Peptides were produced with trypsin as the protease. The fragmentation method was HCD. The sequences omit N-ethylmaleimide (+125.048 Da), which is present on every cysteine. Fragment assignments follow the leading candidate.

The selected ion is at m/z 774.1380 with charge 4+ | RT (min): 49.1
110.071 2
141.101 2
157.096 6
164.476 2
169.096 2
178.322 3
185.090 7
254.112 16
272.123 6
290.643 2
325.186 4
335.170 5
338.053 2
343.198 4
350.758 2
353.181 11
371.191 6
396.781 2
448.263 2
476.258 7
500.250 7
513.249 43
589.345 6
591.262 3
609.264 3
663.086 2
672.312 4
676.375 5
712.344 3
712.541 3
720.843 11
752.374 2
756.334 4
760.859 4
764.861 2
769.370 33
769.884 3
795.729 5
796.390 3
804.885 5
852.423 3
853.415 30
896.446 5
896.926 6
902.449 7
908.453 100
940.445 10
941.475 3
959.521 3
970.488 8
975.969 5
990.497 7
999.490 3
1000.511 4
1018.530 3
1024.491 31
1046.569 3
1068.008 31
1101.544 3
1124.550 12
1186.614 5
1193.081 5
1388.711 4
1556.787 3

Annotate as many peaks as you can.
y9 999.490, y9²⁺ 500.250, y13²⁺ 672.312, y14²⁺ 720.843, y15²⁺ 769.370, y15³⁺ 513.249, y16²⁺ 804.885, y17²⁺ 853.415, y18²⁺ 896.926, y19²⁺ 940.445, y20²⁺ 975.969, y21²⁺ 1024.491, y22²⁺ 1068.008, y22³⁺ 712.344, y23²⁺ 1124.550, y24²⁺ 1193.081, y24³⁺ 795.729, y26³⁺ 852.423, y28³⁺ 908.453, y29³⁺ 941.475, y30³⁺ 970.488, b2 185.090, b3 272.123, b4 371.191, b10 959.521, b11 1046.569, b15 1388.711, b17 1556.787, b22²⁺ 990.497, y15-NH3²⁺ 760.859, b3-H2O 254.112, b4-H2O 353.181, a2 157.096, a4 343.198, precursor-NH3⁴⁺ 769.884, internal PA-CO 141.101, internal PA 169.096, internal VPAG 325.186, internal PAGLH 476.258, internal PAGLHI 589.345, imm(H) 110.071

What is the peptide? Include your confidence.
SPSVPAGLHISPASSPAPPSAADEGSNPRPSR
Estimated probability: 0.99

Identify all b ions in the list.
b2, b3, b4, b10, b11, b15, b17 and b22.

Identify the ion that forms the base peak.
m/z 908.453, ion y28³⁺, the last 28 residues (PAGLHISPASSPAPPSAADEGSNPRPSR), charge 3+.

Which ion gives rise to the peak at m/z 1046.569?
m/z 1046.569 is assigned as b11, that is, the first 11 residues (SPSVPAGLHIS), charge 1+.

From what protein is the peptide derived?
Uncharacterized protein (FGENESH: predicted gene_11.320, A0A0K3CLZ3, Rhodotorula toruloides), residues 112 to 143; the same sequence is also encoded elsewhere (other genes: 1).